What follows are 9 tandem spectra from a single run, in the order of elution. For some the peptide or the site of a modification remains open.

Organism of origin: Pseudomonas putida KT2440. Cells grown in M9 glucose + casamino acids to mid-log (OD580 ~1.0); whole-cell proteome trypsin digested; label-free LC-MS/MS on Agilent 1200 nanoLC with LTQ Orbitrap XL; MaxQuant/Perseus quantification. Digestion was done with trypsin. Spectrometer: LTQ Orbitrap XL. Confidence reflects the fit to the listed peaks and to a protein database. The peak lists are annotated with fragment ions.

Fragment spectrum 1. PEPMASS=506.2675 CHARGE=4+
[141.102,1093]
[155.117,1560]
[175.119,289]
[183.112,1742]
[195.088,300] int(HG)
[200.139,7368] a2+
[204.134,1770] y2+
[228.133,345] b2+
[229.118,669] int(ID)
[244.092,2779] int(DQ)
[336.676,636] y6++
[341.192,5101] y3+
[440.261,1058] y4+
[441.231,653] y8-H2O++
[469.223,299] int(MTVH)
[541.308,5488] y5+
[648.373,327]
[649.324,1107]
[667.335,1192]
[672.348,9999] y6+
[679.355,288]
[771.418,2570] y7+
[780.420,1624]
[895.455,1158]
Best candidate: NIDVHTTLIDQVMTVHGK picked at isotope +1, 80%; or N(deam)IDVHTTLIDQVMTVHGK, 10%; or anything else, 10%
Either deamidation, or the instrument picked a heavier isotope.
Protein: Arabinose 5-phosphate isomerase (kdsD, Q88P95)

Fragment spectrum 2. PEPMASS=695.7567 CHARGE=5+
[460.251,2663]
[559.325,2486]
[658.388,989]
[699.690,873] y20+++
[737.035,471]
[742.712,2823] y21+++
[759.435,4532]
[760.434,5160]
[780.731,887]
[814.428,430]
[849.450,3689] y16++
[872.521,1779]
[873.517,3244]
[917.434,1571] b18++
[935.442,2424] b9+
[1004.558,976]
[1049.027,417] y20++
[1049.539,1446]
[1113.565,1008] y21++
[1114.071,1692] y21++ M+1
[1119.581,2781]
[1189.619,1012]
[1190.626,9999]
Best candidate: LSFDKDAGTVTLEDNGIGMSREDVIAHLGTIAK picked at isotope +1, 40%; or LSFDKDAGTVTLEDN(deam)GIGMSREDVIAHLGTIAK, 15%; or anything else, 45%
Either deamidation, or the instrument picked a heavier isotope.

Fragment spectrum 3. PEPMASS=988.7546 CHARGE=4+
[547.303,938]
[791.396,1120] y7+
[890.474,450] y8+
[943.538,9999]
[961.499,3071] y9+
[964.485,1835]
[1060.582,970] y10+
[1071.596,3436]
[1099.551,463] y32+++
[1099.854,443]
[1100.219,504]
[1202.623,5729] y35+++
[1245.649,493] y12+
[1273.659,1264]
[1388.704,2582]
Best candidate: TDKPIVVVGSMRPGTAMSADGMLNLYNAVAVASDKQSR picked at isotope +2, 45%; or QFIASADGQLGEFTKPLGAYLDQLDGLTEWVLEQAK, 10%; or anything else, 45%
More than one sequence is compatible with the scan.

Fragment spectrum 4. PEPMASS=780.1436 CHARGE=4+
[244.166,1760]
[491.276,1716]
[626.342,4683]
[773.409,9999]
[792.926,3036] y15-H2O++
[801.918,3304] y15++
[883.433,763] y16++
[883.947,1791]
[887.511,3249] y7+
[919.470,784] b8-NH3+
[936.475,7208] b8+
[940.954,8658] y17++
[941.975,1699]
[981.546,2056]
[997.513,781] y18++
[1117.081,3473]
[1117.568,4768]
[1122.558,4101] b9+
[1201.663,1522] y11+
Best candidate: QIHLVSEEWLDYTNADGTGVAWDVLRK picked at isotope +2, 90%
Protein: Uncharacterized protein (PP_0521, Q88QH2)

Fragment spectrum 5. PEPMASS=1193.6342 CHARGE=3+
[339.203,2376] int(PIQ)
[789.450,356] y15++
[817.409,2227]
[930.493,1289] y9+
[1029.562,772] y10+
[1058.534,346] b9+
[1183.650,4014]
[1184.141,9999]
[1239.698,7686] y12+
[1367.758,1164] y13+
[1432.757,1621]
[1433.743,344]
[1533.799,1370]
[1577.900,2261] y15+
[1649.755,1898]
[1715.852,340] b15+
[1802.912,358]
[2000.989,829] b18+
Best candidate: QFREGAQQLGLQLMDSPTPIQPIVIGDSAQALR picked at isotope +1, 65%; or QFREGAQQIGLQLMDSPTPIQPIVIGDSAQALR picked at isotope +1, 25%
The sequence fits with Ile and with Leu.

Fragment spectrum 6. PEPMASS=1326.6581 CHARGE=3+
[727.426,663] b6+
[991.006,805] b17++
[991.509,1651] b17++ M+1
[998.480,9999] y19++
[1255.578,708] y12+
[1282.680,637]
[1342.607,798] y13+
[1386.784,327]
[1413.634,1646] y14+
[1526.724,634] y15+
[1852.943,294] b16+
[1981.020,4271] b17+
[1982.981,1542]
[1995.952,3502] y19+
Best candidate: KLDELKPSIQWWEAGAQPPQFLASGDVVMSSAYNGR picked at isotope +2, 55%; or anything else, 45%

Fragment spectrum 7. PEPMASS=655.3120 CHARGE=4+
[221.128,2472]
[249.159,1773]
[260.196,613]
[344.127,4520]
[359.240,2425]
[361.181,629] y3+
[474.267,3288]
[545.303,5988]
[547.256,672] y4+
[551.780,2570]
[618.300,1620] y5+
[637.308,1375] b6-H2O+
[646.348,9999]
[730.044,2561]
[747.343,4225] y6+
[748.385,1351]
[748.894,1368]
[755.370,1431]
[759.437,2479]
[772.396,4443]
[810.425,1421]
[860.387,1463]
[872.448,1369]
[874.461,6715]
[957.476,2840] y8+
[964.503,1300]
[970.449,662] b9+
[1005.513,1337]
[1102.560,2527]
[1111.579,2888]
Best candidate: GVDFVHTDVWVSMGEPIEAWGER picked at isotope +2, 90%
Protein: Ornithine carbamoyltransferase, catabolic (arcB, Q88P53)

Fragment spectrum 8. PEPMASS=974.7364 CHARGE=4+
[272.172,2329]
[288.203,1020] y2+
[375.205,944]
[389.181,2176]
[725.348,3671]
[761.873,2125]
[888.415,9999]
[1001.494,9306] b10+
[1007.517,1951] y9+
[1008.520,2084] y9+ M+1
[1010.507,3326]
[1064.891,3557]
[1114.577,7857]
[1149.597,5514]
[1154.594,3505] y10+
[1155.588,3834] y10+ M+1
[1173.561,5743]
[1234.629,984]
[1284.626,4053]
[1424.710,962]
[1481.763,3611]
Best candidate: QDLAASQTSVVTGNGELTKDPLSAEIDFDTFAAVDLR picked at isotope +1, 50%; or QDLAASQTSVVTGN(deam)GELTKDPLSAEIDFDTFAAVDLR, 10%; or anything else, 40%
Either deamidation, or the instrument picked a heavier isotope.

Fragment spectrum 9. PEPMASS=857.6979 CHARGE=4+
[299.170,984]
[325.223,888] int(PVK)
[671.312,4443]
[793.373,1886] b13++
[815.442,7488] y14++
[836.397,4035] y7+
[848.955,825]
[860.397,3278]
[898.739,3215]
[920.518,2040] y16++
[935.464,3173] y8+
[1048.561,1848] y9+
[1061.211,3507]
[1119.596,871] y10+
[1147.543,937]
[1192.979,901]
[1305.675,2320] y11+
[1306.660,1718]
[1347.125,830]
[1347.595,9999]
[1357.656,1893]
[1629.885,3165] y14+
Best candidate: LMPLHKDLFC(cam)ESNPIPVKWALVEMGLMQK picked at isotope +3, 80%; or LM(ox)PLHKDLFC(cam)EANPIPVKWALVEMGLMQK picked at isotope +3, 10%
More than one sequence is compatible with the scan.